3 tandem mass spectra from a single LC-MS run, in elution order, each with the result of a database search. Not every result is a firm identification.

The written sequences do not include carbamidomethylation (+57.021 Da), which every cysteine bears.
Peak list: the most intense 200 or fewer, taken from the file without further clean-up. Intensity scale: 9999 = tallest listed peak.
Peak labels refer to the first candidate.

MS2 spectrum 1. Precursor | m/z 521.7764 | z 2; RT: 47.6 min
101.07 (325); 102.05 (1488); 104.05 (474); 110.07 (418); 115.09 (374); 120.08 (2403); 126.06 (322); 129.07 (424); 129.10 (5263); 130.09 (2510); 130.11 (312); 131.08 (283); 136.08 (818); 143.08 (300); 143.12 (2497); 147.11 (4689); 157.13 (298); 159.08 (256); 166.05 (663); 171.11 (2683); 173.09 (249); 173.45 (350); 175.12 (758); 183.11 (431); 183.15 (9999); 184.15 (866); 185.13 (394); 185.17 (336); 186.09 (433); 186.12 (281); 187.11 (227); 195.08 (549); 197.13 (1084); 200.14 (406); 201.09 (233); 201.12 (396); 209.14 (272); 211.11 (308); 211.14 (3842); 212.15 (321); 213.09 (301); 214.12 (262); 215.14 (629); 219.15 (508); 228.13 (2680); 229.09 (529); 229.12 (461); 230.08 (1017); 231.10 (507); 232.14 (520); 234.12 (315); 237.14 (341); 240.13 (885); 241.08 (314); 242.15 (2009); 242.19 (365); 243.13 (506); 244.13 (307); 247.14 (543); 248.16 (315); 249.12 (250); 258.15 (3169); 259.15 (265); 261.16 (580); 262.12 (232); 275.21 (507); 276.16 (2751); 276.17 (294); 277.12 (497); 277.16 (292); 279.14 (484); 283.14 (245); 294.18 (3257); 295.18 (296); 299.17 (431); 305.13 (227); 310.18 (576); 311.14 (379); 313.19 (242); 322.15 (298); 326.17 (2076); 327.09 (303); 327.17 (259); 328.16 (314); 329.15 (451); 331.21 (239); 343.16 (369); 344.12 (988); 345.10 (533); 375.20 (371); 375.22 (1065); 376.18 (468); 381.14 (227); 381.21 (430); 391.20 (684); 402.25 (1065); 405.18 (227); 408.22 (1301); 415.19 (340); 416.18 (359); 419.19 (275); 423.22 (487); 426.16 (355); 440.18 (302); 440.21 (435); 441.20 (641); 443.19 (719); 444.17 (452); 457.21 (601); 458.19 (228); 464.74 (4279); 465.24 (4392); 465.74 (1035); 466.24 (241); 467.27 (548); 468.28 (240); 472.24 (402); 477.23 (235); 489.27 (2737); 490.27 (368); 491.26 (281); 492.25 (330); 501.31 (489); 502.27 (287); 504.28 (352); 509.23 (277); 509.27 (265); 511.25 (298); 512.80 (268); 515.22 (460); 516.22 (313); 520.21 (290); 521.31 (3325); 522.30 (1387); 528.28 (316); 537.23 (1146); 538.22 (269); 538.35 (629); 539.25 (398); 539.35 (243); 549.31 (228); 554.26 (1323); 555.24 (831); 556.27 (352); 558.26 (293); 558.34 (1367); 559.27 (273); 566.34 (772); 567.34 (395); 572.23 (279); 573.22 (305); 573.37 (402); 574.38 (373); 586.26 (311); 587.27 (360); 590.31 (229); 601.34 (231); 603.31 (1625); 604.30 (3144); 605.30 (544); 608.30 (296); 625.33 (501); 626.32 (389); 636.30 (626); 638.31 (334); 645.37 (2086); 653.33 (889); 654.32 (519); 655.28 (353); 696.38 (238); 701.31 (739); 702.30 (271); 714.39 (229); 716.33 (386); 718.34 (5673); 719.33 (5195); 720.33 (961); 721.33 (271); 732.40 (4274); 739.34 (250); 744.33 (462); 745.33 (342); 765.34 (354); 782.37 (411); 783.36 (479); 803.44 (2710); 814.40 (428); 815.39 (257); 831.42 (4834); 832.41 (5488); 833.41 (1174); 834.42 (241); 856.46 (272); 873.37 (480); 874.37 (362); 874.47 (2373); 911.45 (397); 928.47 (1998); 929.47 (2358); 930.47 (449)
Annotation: [(147.11, "y1+ +K"), (276.16, "y2+ +E"), (375.22, "y3+ +V"), (489.27, "y4+ +N"), (604.30, "y5+ +N(deam)"), (719.33, "y6+ +D"), (832.41, "y7+ +L"), (929.47, "y8+ +P"), (465.24, "y8++"), (211.14, "b2+ +IP"), (129.10, "y1-H2O+"), (130.09, "y1-NH3+"), (258.15, "y2-H2O+"), (472.24, "y4-NH3+"), (587.27, "y5-NH3+"), (701.31, "y6-H2O+"), (702.30, "y6-NH3+"), (814.40, "y7-H2O+"), (911.45, "y8-H2O+"), (183.15, "a2+"), (326.17, "int. PLD"), (329.15, "int. N(deam)NV"), (343.16, "int. NVE"), (345.10, "int. DN(deam)N"), (441.20, "int. PLDN(deam)"), (444.17, "int. DN(deam)NV"), (458.19, "int. LDN(deam)N"), (555.24, "int. PLDN(deam)N"), (654.32, "int. PLDN(deam)NV"), (102.05, "immonium E"), (130.11, "y1-H2O+ 13C"), (184.15, "a2+ 13C"), (212.15, "b2+ 13C"), (259.15, "y2-H2O+ 13C"), (277.16, "y2+ 13C"), (327.17, "int. PLD 13C"), (465.74, "y8++ 13C"), (466.24, "y8++ 13C2"), (490.27, "y4+ 13C"), (605.30, "y5+ 13C"), (720.33, "y6+ 13C"), (721.33, "y6+ 13C2"), (815.39, "y7-H2O+ 13C"), (833.41, "y7+ 13C"), (834.42, "y7+ 13C2"), (930.47, "y8+ 13C")]
Top hit: IPLDN(deam)NVEK
Probability correct: 90%
PTMs: deamidation on N5
Theoretical neutral mass: 1041.5342 Da
Mass error: +3.8 ppm
From protein: Glycine--tRNA ligase beta subunit (glyS, Q8RH44)
Location: 332-340

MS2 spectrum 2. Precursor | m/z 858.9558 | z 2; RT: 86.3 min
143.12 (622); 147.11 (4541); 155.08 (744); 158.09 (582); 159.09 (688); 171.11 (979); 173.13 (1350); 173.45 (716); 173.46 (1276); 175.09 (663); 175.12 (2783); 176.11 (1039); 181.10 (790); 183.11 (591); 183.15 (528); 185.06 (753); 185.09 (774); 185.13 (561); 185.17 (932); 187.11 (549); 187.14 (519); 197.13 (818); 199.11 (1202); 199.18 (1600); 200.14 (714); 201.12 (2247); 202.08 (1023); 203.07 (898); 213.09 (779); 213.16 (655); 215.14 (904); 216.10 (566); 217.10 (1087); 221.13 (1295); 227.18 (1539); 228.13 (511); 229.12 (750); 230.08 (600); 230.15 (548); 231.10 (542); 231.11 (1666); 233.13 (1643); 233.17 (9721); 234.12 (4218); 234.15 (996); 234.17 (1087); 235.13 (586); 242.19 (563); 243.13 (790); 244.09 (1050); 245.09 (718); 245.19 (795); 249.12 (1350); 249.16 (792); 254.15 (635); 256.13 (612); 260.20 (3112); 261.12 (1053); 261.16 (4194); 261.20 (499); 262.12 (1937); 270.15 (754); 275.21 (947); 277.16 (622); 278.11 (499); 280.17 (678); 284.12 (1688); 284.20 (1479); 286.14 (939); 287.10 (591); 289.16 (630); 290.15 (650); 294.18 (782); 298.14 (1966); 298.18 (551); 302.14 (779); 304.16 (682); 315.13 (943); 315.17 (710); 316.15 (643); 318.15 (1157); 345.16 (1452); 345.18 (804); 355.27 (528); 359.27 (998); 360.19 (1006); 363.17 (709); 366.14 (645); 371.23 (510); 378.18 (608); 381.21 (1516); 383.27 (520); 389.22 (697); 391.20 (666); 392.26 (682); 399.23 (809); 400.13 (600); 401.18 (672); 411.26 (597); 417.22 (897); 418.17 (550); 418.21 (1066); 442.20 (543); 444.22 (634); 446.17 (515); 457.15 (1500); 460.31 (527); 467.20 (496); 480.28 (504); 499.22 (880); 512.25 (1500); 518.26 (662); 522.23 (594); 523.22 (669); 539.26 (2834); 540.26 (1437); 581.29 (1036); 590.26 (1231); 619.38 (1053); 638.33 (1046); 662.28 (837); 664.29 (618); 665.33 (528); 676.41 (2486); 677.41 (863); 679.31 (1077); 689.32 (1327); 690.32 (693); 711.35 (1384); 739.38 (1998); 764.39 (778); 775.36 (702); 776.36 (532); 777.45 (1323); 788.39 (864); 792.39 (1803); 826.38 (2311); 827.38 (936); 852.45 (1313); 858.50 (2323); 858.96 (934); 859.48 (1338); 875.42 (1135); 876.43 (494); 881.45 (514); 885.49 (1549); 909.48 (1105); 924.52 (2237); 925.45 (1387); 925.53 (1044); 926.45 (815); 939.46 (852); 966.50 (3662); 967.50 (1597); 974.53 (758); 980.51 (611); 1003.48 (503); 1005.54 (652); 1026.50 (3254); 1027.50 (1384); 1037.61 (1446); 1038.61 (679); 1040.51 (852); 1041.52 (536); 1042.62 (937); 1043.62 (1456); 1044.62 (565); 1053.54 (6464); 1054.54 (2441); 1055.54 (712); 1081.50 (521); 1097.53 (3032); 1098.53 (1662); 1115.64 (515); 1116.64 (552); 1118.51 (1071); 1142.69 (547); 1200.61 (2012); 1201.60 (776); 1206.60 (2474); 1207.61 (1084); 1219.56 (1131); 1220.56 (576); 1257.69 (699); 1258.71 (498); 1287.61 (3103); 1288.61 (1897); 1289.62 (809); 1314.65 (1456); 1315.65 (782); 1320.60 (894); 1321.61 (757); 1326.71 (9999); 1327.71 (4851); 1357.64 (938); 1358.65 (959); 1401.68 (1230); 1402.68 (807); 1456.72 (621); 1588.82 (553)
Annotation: [(147.11, "y1+ +K"), (260.20, "y2+ +I"), (359.27, "y3+ +V"), (619.38, "y5+ +PY"), (676.41, "y6+ +G"), (777.45, "y7+ +T"), (924.52, "y8+ +F"), (1037.61, "y9+ +I"), (1257.69, "y11+ +GY"), (230.15, "b2+ +KT"), (345.18, "b3+ +D"), (679.31, "b6+ +NGY"), (792.39, "b7+ +I"), (939.46, "b8+ +F"), (1040.51, "b9+ +T"), (1097.53, "b10+ +G"), (1357.64, "b12+ +PY"), (1456.72, "b13+ +V"), (242.19, "y2-H2O+"), (442.20, "b4-NH3+"), (499.22, "b5-NH3+"), (662.28, "b6-NH3+"), (775.36, "b7-NH3+"), (764.39, "a7+"), (261.20, "y2+ 13C"), (677.41, "y6+ 13C"), (776.36, "b7-NH3+ 13C"), (925.53, "y8+ 13C"), (1038.61, "y9+ 13C"), (1041.52, "b9+ 13C"), (1098.53, "b10+ 13C"), (1358.65, "b12+ 13C")]
Top hit: KTDNGYIFTGPYVIK isolated at M+1
Probability correct: 99%
PTMs: none
Theoretical neutral mass: 1714.8930 Da
From protein: ABC transporter, substrate-binding protein, family 5 (oppA, D5RFD6)
Location: 169-183

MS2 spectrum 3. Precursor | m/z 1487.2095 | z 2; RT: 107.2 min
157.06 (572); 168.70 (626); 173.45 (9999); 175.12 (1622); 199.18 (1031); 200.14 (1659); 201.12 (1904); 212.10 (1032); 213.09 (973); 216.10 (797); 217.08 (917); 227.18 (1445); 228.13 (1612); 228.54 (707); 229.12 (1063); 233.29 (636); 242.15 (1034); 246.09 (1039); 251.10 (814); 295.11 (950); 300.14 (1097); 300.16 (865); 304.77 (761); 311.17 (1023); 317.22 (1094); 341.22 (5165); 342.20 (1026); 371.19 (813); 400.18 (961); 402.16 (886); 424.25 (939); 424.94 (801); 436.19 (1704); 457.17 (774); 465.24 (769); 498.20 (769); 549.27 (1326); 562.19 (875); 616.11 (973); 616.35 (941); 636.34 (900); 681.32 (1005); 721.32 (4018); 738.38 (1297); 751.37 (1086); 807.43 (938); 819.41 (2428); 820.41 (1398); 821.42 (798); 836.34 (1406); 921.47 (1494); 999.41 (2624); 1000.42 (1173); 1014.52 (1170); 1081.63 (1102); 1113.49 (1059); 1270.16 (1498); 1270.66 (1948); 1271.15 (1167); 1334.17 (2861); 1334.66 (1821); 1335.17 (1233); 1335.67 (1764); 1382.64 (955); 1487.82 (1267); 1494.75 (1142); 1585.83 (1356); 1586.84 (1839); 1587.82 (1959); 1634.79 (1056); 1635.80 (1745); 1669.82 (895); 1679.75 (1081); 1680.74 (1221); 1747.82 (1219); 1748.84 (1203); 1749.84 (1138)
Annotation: [(436.19, "y3+ +CEK"), (549.27, "y4+ +L"), (721.32, "y6+ +GD"), (836.34, "y7+ +D"), (999.41, "y8+ +Y"), (1679.75, "y14+"), (227.18, "b2+ +II"), (341.22, "b3+ +N"), (199.18, "a2+"), (311.17, "int. PNV"), (371.19, "int. QEL"), (1000.42, "y8+ 13C")]
Top hit: IINISSM(ox)YGINAPNVQELYDGDLCEK isolated at M+1
Probability correct: 80%

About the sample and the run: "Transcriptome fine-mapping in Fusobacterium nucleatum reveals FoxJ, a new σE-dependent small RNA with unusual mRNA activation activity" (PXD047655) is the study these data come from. The sample originates from Fusobacterium nucleatum subsp. nucleatum ATCC 23726. Sample details: strain: ATCC 23726; material: cells; genome: NZ_CP028109.1. Peptides were produced with trypsin as the protease. Acquisition details: instrument Orbitrap Fusion, fragmentation HCD.